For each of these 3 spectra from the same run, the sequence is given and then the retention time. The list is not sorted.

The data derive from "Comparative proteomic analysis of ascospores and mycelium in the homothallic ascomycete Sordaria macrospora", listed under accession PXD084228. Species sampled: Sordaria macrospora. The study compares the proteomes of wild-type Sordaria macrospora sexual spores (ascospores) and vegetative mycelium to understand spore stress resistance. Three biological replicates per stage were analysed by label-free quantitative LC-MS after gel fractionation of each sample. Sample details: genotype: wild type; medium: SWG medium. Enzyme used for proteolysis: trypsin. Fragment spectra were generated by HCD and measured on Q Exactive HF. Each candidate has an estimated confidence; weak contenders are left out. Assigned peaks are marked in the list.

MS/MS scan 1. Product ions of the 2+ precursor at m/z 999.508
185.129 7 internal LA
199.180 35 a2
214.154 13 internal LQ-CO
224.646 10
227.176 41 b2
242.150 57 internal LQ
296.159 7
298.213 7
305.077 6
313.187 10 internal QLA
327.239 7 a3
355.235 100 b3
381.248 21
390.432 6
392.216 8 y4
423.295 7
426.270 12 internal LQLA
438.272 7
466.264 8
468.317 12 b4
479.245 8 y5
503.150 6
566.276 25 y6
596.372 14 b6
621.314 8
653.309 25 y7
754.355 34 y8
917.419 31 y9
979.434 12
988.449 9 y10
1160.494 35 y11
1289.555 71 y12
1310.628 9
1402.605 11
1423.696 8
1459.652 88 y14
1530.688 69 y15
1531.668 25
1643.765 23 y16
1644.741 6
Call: LLQLAGIED[+57.0215]AYTSSSGSTK (confidence 85%)
Retention time: 50.7 min

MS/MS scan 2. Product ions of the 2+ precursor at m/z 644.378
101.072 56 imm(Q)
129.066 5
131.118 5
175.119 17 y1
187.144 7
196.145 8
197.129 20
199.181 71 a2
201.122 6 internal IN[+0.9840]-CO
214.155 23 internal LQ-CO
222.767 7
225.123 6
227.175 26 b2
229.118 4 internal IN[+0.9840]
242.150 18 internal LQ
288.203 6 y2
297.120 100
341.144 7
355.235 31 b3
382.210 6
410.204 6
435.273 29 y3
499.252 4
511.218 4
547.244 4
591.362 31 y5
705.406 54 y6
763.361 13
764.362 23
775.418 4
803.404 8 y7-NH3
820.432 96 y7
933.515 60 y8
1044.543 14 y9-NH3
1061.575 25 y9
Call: LLQIN[+0.9840]NGVFIR (confidence 95%) or LLQINN[+0.9840]GVFIR (confidence 5%)
The fragments leave the site open.
Retention time: 56.5 min

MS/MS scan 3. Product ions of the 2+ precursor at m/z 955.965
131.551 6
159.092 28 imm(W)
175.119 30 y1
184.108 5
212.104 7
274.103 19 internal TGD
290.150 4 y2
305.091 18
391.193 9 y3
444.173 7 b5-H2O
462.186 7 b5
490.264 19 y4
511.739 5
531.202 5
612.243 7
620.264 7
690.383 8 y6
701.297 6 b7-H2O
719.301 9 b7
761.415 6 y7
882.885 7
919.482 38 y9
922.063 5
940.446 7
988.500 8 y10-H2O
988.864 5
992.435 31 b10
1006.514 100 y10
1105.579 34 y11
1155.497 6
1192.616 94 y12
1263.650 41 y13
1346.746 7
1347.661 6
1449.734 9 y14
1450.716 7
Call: STTGDWASVSGTASIVTDR (confidence 99%)
Retention time: 47.2 min